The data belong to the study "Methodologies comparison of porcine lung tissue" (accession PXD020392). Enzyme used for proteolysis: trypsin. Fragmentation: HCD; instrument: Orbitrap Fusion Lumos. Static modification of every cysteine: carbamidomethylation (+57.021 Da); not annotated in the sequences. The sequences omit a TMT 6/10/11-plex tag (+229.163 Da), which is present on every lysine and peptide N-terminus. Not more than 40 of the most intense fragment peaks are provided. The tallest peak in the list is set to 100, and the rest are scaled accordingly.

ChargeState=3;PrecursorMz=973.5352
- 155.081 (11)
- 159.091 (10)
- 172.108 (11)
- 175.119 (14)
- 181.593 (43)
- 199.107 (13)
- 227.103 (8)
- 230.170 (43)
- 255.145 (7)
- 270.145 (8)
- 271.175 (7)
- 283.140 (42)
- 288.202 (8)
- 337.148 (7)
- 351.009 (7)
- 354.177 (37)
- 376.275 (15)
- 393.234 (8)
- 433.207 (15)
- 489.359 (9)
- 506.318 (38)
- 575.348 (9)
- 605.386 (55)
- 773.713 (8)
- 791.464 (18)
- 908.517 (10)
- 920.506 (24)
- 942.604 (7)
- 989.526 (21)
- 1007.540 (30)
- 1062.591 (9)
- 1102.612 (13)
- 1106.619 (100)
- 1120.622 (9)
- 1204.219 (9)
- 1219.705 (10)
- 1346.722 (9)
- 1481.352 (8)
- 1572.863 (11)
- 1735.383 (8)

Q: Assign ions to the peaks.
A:
175.119  y1+ +R
288.202  y2+ +L
575.348  y5+ +TSV
908.517  y8+ +YAV
1106.619  y10+ +PT
1219.705  y11+ +I
1572.863  y15+
393.234  b1+ +Y
506.318  b2+ +L
605.386  b3+ +V
791.464  b4+ +W
920.506  b5+ +E
1007.540  b6+ +S
1120.622  b7+ +L
1346.722  b9+ +PE
271.175  y2-NH3+
989.526  b6-H2O+
1102.612  b7-H2O+
155.081  int(PG)
199.107  int(PT)
227.103  int(PE)
283.140  int(PGQ)
354.177  int(PGQA)
433.207  int(PTYA)
159.091  imm(W)
230.170  whole tag

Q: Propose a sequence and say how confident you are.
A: {"YLVWESLPEPGQAIPTYAVTSVLR": "99%"}